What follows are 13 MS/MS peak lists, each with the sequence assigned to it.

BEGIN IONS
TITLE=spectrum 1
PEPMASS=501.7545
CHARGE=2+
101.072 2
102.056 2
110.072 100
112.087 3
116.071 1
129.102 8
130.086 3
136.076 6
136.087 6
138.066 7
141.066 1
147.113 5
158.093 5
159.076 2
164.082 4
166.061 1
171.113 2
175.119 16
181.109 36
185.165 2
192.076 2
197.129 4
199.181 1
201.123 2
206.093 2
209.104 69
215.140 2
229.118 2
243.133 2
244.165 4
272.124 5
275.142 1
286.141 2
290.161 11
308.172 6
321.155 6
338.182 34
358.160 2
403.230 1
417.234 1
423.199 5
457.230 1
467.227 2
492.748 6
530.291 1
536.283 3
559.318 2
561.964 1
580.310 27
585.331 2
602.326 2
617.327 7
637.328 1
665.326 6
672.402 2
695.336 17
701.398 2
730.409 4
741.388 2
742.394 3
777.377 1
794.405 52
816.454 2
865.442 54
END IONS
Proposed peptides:
1. HAVDLEYR	high, 99%
Share of listed intensity explained: 83%
Peak assignments:
y1: 175.12
y2: 338.18
y3: 467.23
y4: 580.31
y5: 695.34
y6: 794.41
y7: 865.44
b2: 209.10
b3: 308.17
b4: 423.20
b5: 536.28
b6: 665.33
y1-NH3: 158.09
y2-NH3: 321.16
y6-NH3: 777.38
b3-H2O: 290.16
a2: 181.11
a6: 637.33
precursor-H2O 2+: 492.75
internal AV: 171.11
internal DL-CO: 201.12
internal LE-CO: 215.14
internal DL: 229.12
internal LE: 243.13
internal AVD: 286.14
internal DLE: 358.16
internal VDLE: 457.23
E immonium: 102.06
H immonium: 110.07
R-NH3 immonium: 112.09
Y immonium: 136.08

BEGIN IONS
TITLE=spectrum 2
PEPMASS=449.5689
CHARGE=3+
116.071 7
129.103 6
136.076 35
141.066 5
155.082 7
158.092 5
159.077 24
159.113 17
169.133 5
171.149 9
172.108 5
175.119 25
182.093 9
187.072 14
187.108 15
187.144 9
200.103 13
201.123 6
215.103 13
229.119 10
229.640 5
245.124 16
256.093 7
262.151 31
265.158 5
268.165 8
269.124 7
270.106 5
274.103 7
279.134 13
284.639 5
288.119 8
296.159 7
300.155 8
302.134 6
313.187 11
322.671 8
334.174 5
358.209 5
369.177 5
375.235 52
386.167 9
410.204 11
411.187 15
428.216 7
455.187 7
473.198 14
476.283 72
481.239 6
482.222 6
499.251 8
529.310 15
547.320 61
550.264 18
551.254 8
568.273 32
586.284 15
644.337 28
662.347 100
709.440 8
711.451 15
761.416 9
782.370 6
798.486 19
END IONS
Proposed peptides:
1. QAIDASVDATLSR	high, 99%
Share of listed intensity explained: 77%
Peak assignments:
y1: 175.12
y2: 262.15
y3: 375.24
y4: 476.28
y5: 547.32
y6: 662.35
y7: 761.42
b2: 200.10
b3: 313.19
b4: 428.22
b5: 499.25
b6: 586.28
y1-NH3: 158.09
y2-NH3: 245.12
y3-NH3: 358.21
y4-H2O 2+: 229.64
y5-H2O: 529.31
y5-H2O 2+: 265.16
y6-H2O: 644.34
y6-H2O 2+: 322.67
b2-H2O: 182.09
b3-NH3: 296.16
b4-H2O: 410.20
b4-NH3: 411.19
b5-H2O: 481.24
b5-NH3: 482.22
b6-H2O: 568.27
b8-H2O: 782.37
a2: 172.11
internal AS-H2O: 141.07
internal AS: 159.08
internal SV-CO: 159.11
internal DA: 187.07
internal SV: 187.11
internal LS: 201.12
internal VD: 215.10
internal ID: 229.12
internal DAS-H2O: 256.09
internal DAT-H2O: 270.11
internal DAS: 274.10
internal DAT: 288.12
internal AID: 300.16
internal SVD: 302.13

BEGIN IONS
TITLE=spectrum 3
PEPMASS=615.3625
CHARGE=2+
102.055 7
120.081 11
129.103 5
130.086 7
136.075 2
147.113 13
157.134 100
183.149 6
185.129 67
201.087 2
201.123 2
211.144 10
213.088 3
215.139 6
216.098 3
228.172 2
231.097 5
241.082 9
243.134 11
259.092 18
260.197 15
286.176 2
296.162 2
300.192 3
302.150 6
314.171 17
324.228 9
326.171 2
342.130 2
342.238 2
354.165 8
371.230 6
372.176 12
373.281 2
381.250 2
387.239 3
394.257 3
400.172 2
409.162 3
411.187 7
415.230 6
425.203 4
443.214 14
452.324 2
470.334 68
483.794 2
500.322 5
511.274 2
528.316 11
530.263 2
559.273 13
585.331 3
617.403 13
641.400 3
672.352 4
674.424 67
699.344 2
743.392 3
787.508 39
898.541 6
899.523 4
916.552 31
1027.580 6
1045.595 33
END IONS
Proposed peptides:
1. ALEELGFPLLK	high, 99%
Share of listed intensity explained: 86%
Peak assignments:
y1: 147.11
y2: 260.20
y3: 373.28
y4: 470.33
y5: 617.40
y6: 674.42
y7: 787.51
y7 2+: 394.26
y8: 916.55
y9: 1045.60
b2: 185.13
b3: 314.17
b4: 443.21
y1-H2O: 129.10
y1-NH3: 130.09
y4-H2O: 452.32
y8-H2O: 898.54
y8-NH3: 899.52
y9-H2O: 1027.58
b3-H2O: 296.16
b4-H2O: 425.20
a2: 157.13
a3: 286.18
internal PL-CO: 183.15
internal PL: 211.14
internal LE-CO: 215.14
internal EE-CO: 231.10
internal EE-H2O: 241.08
internal LE: 243.13
internal EE: 259.09
internal GFP: 302.15
internal PLL: 324.23
internal LEE-H2O: 354.17
internal LEE: 372.18
E immonium: 102.06
F immonium: 120.08

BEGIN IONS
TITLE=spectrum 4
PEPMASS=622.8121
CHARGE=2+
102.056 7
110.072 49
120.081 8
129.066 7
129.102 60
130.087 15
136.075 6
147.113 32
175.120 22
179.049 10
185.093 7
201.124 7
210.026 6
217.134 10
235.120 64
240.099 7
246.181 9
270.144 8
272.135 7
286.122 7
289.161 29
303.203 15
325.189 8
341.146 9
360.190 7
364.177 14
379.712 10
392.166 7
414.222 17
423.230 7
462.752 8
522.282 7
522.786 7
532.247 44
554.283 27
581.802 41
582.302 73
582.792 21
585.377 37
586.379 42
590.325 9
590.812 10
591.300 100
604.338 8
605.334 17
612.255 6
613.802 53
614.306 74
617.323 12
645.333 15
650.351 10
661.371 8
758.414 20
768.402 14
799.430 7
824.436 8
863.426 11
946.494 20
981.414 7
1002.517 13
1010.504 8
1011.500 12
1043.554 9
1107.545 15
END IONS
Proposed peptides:
1. HPFM[+15.9949]VANEGVK	high, 99%
Share of listed intensity explained: 44%
Peak assignments:
y1: 147.11
y2: 246.18
y3: 303.20
y6: 617.32
y8: 863.43
y9: 1010.50
y10: 1107.55
y10 2+: 554.28
b2: 235.12
y1-H2O: 129.10
y1-NH3: 130.09
y8-CH4SO: 799.43
y9-CH4SO: 946.49
y10-CH4SO: 1043.55
y10-CH4SO 2+: 522.28
b3-H2O: 364.18
b9-H2O: 981.41
precursor-CH4SO 2+: 590.81
precursor-H2O 2+: 613.80
precursor-NH3 2+: 614.31
internal PFM[+15.9949]: 392.17
E immonium: 102.06
H immonium: 110.07
F immonium: 120.08
y10-CH4SO 2+ isotope: 522.79

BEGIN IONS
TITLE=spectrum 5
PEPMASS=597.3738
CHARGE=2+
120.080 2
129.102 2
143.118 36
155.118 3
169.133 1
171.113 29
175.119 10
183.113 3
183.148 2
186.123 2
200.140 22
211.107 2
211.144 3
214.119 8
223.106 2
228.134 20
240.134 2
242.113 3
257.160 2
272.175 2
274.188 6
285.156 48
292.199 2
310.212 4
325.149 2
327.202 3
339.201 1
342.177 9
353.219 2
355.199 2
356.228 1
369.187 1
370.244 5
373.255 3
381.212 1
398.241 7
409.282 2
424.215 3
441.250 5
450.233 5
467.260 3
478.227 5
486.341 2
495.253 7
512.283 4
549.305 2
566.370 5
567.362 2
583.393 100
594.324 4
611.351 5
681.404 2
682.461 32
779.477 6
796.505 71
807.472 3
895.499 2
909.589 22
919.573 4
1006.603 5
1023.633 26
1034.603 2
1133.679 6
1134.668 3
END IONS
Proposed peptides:
1. AVNLNVPLVVR	high, 99%
Share of listed intensity explained: 87%
Peak assignments:
y1: 175.12
y2: 274.19
y3: 373.26
y4: 486.34
y5: 583.39
y5 2+: 292.20
y6: 682.46
y7: 796.51
y8: 909.59
y9: 1023.63
b2: 171.11
b3: 285.16
b4: 398.24
b5: 512.28
b6: 611.35
y3-NH3: 356.23
y5-NH3: 566.37
y7-NH3: 779.48
y9-NH3: 1006.60
b4-NH3: 381.21
b5-NH3: 495.25
b6-NH3: 594.32
a2: 143.12
a3: 257.16
a4: 370.24
internal PL-CO: 183.15
internal VN-CO: 186.12
internal NL-CO: 200.14
internal PL: 211.14
internal VN: 214.12
internal NL: 228.13
internal VPL: 310.21
internal VNL: 327.20
internal NLN: 342.18
internal VPLV: 409.28

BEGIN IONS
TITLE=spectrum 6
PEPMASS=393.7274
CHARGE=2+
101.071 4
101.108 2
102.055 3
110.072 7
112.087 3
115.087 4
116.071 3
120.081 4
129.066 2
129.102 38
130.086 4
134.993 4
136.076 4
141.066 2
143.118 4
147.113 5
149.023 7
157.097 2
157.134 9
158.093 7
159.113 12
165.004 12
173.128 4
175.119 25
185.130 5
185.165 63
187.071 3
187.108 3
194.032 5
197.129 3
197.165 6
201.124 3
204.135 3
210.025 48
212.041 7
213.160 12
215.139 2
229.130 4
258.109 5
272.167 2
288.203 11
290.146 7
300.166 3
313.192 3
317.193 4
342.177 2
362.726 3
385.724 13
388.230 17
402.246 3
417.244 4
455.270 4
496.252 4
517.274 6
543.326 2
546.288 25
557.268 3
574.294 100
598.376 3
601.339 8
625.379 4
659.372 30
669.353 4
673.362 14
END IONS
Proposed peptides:
1. LVGEAAAR	high, 99%
Share of listed intensity explained: 50%
Peak assignments:
y1: 175.12
y3: 317.19
y4: 388.23
y5: 517.27
y6: 574.29
y7: 673.36
b2: 213.16
y1-NH3: 158.09
y2-NH3: 229.13
y3-NH3: 300.17
y6-NH3: 557.27
a2: 185.17
internal VG-CO: 129.10
internal VG: 157.10
internal GE: 187.07
internal GEA: 258.11
E immonium: 102.06
R-NH3 immonium: 112.09

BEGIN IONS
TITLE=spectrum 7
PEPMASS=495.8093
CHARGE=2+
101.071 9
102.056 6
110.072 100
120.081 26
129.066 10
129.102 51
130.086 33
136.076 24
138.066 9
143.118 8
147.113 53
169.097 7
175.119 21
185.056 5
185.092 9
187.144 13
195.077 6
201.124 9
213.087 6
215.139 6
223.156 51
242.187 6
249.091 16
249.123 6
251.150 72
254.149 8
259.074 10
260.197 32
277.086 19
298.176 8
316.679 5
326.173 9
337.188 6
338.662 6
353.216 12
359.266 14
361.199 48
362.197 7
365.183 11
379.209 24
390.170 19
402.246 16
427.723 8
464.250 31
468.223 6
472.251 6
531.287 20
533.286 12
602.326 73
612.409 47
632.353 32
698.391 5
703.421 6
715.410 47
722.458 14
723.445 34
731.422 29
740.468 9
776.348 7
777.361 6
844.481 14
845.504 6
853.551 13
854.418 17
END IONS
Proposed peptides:
1. HLQPGVVLK	high, 99%
Share of listed intensity explained: 56%
Peak assignments:
y1: 147.11
y2: 260.20
y3: 359.27
y6: 612.41
y7: 740.47
y8: 853.55
b2: 251.15
b3: 379.21
b5: 533.29
b6: 632.35
b6 2+: 316.68
b7: 731.42
y1-H2O: 129.10
y1-NH3: 130.09
y2-H2O: 242.19
y7-NH3: 723.45
b3-H2O: 361.20
a2: 223.16
a7: 703.42
internal PGV: 254.15
internal PGVV: 353.22
Q immonium: 101.07
H immonium: 110.07

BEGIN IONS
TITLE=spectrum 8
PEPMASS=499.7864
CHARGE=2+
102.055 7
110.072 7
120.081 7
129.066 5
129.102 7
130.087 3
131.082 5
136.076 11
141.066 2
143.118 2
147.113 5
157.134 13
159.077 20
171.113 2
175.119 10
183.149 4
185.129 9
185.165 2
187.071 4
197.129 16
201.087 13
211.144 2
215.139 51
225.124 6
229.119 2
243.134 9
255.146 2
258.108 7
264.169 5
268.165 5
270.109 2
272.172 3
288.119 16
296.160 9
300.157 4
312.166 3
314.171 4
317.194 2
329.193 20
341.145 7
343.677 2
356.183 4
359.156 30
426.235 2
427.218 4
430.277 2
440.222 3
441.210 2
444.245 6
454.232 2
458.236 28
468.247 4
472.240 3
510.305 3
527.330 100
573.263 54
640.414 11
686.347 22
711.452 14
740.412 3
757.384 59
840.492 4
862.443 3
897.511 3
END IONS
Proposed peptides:
1. TGEAIPIAAR	high, 99%
Share of listed intensity explained: 40%
Peak assignments:
y1: 175.12
y3: 317.19
y4: 430.28
y5: 527.33
y5 2+: 264.17
y6: 640.41
y7: 711.45
y8: 840.49
y9: 897.51
b2: 159.08
b3: 288.12
b4: 359.16
b5: 472.24
y5-NH3: 510.31
b2-H2O: 141.07
b3-H2O: 270.11
b4-H2O: 341.15
b5-H2O: 454.23
a2: 131.08
a5: 444.25
internal GEA: 258.11
internal EAI-H2O: 296.16
internal EAI: 314.17
E immonium: 102.06

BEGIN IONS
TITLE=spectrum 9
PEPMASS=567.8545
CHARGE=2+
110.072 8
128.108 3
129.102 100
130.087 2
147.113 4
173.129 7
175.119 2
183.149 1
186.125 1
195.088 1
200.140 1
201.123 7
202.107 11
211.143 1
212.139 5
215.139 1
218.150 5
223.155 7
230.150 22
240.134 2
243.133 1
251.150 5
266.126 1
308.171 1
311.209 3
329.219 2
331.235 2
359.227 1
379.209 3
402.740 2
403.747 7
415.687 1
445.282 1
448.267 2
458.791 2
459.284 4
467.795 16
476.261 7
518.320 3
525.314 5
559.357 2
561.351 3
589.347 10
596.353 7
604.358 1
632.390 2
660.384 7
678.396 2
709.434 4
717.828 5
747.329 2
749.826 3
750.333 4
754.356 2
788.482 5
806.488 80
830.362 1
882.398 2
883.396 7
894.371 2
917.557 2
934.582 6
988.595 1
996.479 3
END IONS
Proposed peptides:
1. VTKPLAGHLAK	high, 99%
Share of listed intensity explained: 81%
Peak assignments:
y1: 147.11
y2: 218.15
y3: 331.24
y5: 525.31
y6: 596.35
y7: 709.43
y8: 806.49
y8 2+: 403.75
y9: 934.58
y9 2+: 467.80
y10 2+: 518.32
b2: 201.12
b3: 329.22
b8 2+: 402.74
b9: 917.56
b9 2+: 459.28
b10: 988.60
y1-H2O: 129.10
y1-NH3: 130.09
y2-H2O: 200.14
b3-H2O: 311.21
a2: 173.13
internal PL-CO: 183.15
internal GH: 195.09
internal PL: 211.14
internal TK-H2O: 212.14
internal HL-CO: 223.16
internal TK: 230.15
internal HL: 251.15
internal AGH: 266.13
internal GHL: 308.17
internal LAGH: 379.21
internal PLAGH: 476.26
internal PLAGHL: 589.35
H immonium: 110.07

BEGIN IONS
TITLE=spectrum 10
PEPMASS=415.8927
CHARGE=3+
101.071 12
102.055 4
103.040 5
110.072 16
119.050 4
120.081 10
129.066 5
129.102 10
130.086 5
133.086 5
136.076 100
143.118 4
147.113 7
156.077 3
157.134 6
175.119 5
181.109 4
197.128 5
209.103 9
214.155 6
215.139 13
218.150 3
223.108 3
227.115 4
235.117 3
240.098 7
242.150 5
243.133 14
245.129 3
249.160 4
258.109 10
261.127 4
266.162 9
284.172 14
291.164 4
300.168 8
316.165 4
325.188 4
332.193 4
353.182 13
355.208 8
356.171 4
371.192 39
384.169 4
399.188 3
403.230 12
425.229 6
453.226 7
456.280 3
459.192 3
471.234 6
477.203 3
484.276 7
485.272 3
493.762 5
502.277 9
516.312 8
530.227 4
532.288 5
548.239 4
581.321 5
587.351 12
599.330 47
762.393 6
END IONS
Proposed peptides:
1. IEQLYPFAHK	high, 99%
Share of listed intensity explained: 73%
Peak assignments:
y1: 147.11
y2: 284.17
y3: 355.21
y4: 502.28
y5: 599.33
y5 2+: 300.17
y6: 762.39
b2: 243.13
b3: 371.19
b4: 484.28
y1-H2O: 129.10
y1-NH3: 130.09
y2-H2O: 266.16
y8-NH3 2+: 493.76
b3-H2O: 353.18
a2: 215.14
a4: 456.28
internal AH-CO: 181.11
internal AH: 209.10
internal QL-CO: 214.16
internal EQ-H2O: 240.10
internal QL: 242.15
internal PF: 245.13
internal EQ: 258.11
internal PFA: 316.17
internal FAH: 356.17
internal PFAH: 453.23
Q immonium: 101.07
E immonium: 102.06
H immonium: 110.07
F immonium: 120.08
Y immonium: 136.08

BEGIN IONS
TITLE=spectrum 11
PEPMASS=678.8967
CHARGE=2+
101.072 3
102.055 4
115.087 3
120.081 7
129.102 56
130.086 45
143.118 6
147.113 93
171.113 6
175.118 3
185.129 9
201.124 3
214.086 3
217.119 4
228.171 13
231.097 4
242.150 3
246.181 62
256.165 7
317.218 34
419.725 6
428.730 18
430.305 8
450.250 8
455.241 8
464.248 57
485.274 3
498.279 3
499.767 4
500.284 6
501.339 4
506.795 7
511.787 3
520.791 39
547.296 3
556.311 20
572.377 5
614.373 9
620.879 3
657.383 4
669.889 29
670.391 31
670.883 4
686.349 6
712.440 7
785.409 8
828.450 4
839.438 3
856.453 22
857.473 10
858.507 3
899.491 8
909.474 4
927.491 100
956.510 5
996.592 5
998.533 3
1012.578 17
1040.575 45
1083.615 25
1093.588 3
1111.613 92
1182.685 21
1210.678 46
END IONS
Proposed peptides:
1. ETLRGEVAALAVK	high, 99%
Share of listed intensity explained: 90%
Peak assignments:
y1: 147.11
y2: 246.18
y3: 317.22
y4: 430.31
y5: 501.34
y6: 572.38
y12 2+: 614.37
b2: 231.10
b4: 500.28
b6: 686.35
b7: 785.41
b8: 856.45
b8 2+: 428.73
b9: 927.49
b9 2+: 464.25
b10: 1040.58
b10 2+: 520.79
b11: 1111.61
b11 2+: 556.31
b12: 1210.68
y1-H2O: 129.10
y1-NH3: 130.09
y2-H2O: 228.17
y10-NH3: 996.59
b8-H2O 2+: 419.73
b9-H2O: 909.47
b9-H2O 2+: 455.24
b10-H2O 2+: 511.79
a1: 102.06
a9: 899.49
a10: 1012.58
a11: 1083.62
a12: 1182.69
precursor-H2O 2+: 669.89
precursor-NH3 2+: 670.39
internal VA-CO: 143.12
internal VA: 171.11
internal AL: 185.13
internal VAA: 242.15
internal AAL: 256.17

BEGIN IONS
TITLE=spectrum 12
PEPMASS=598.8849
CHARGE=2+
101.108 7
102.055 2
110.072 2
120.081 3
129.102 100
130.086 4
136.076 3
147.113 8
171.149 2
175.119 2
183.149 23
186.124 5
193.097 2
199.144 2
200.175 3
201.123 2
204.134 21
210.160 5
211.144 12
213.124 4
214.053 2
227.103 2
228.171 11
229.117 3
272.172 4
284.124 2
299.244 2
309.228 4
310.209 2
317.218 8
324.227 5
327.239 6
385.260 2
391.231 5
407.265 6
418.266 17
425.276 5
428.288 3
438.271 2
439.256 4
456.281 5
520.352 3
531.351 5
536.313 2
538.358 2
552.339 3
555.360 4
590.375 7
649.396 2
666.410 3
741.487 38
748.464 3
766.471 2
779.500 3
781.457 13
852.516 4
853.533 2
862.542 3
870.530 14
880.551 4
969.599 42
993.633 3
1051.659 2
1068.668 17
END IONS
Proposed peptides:
1. KVVEPLITLGK	high, 99%
Share of listed intensity explained: 81%
Peak assignments:
y1: 147.11
y2: 204.13
y3: 317.22
y4: 418.27
y5: 531.35
y7: 741.49
y8: 870.53
y9: 969.60
y10: 1068.67
b2: 228.17
b3: 327.24
b4: 456.28
b7: 779.50
b8: 880.55
b9: 993.63
y1-H2O: 129.10
y1-NH3: 130.09
y2-H2O: 186.12
y8-H2O: 852.52
b2-H2O: 210.16
b2-NH3: 211.14
b3-H2O: 309.23
b3-NH3: 310.21
b4-H2O: 438.27
b4-NH3: 439.26
b5-NH3: 536.31
b6-NH3: 649.40
b8-H2O: 862.54
a1: 101.11
a2: 200.18
a3: 299.24
a4: 428.29
precursor-NH3 2+: 590.38
internal VV-CO: 171.15
internal VV: 199.14
internal VE-CO: 201.12
internal EP: 227.10
internal VE: 229.12
internal PLI: 324.23
internal PLIT: 425.28
internal PLITL: 538.36
E immonium: 102.06

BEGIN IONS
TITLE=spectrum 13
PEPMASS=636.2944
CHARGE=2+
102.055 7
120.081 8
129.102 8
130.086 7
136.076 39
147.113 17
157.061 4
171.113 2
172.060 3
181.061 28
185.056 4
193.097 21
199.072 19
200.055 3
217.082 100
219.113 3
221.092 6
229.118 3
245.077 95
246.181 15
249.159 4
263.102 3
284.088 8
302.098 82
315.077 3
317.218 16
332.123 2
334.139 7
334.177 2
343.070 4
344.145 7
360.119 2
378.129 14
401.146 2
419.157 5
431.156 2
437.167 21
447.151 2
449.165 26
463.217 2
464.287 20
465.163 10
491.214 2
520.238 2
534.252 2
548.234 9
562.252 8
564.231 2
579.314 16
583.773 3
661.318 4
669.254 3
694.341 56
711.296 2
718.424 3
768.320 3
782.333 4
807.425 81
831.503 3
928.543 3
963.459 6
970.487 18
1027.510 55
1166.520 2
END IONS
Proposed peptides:
1. DEGYIDDFAVK	high, 99%
Share of listed intensity explained: 85%
Peak assignments:
y1: 147.11
y2: 246.18
y3: 317.22
y4: 464.29
y5: 579.31
y6: 694.34
y7: 807.43
y8: 970.49
y9: 1027.51
b2: 245.08
b3: 302.10
b4: 465.16
y1-H2O: 129.10
y1-NH3: 130.09
b3-H2O: 284.09
b4-H2O: 447.15
a2: 217.08
a4: 437.17
internal AV: 171.11
internal GY-CO: 193.10
internal FA: 219.11
internal GY: 221.09
internal ID: 229.12
internal DF: 263.10
internal DFA: 334.14
internal GYI: 334.18
internal IDD: 344.15
internal DDF: 378.13
internal DDFA: 449.17
internal EGYI: 463.22
internal IDDF: 491.21
E immonium: 102.06
F immonium: 120.08
Y immonium: 136.08

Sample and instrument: The study covers Homo sapiens and Burkholderia thailandensis. The study applies BONCAT labelling (azidonorleucine incorporated through an engineered methionyl-tRNA synthetase, then biotin click chemistry and streptavidin enrichment) to Burkholderia thailandensis. It profiles the bacterial proteome during infection of A549 human lung epithelial cells and compares it with bacterial monoculture in LB. Input lysates and enriched eluates were analysed, with three biological replicates per condition for the quantitative comparison. The proteins had been digested by trypsin. Which instrument? Q Exactive.